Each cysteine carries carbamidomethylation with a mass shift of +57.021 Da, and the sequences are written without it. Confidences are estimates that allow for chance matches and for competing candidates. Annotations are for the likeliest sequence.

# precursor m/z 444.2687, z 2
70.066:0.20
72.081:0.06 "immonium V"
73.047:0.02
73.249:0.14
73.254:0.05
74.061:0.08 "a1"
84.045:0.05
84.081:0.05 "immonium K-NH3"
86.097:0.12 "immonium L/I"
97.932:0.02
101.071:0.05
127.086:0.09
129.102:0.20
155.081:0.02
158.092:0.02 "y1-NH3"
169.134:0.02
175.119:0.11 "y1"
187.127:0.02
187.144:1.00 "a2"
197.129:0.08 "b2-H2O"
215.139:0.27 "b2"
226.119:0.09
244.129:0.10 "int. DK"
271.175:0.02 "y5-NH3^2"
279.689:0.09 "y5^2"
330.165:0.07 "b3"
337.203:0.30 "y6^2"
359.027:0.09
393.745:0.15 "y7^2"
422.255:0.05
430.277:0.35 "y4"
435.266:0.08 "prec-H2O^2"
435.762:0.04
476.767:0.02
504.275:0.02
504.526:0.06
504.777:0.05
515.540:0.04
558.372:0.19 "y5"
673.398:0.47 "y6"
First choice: TLDKGVVR, probability 0.99
Mods: none
Chemical formula: C38H70N12O12
Calculated monoisotopic mass: 886.5236 Da
Mass error: -0.9 ppm
Bonds covered: 5 of 7

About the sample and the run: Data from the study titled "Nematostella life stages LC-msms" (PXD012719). The sample is from Nematostella vectensis. Proteolysis: trypsin. The spectra come from Q Exactive, and fragmentation was by HCD.